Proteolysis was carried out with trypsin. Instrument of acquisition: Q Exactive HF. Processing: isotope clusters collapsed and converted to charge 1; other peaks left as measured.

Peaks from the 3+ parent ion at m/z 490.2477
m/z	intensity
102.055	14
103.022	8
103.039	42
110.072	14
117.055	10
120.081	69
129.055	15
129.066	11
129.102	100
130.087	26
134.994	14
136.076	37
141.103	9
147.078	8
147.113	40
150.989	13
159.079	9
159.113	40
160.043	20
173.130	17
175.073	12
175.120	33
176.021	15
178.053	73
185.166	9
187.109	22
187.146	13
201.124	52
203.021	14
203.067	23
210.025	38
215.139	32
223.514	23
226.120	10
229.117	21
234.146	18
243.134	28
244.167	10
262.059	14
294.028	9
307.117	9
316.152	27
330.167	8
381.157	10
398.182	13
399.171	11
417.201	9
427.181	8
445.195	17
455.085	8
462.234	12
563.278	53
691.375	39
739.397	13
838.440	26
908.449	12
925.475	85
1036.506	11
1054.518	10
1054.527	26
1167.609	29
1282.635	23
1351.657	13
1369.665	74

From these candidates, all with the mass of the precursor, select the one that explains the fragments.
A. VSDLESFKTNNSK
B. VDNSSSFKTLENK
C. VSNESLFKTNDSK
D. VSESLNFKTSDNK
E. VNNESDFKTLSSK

A

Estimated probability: 0.99
Peak identities:
  102.055 immonium E
  120.081 immonium F
  129.102 y1-H2O
  130.087 y1-NH3
  147.113 y1
  159.113 a2
  187.109 b2
  234.146 y2
  316.152 int SDL
  330.167 int LES
  445.195 int SDLE
  462.234 y4
  563.278 y5
  691.375 y6
  838.440 y7
  908.449 y8-NH3
  925.475 y8
  1036.506 y9-H2O
  1054.518 y9
  1167.609 y10
  1282.635 y11
  1351.657 y12-H2O
  1369.665 y12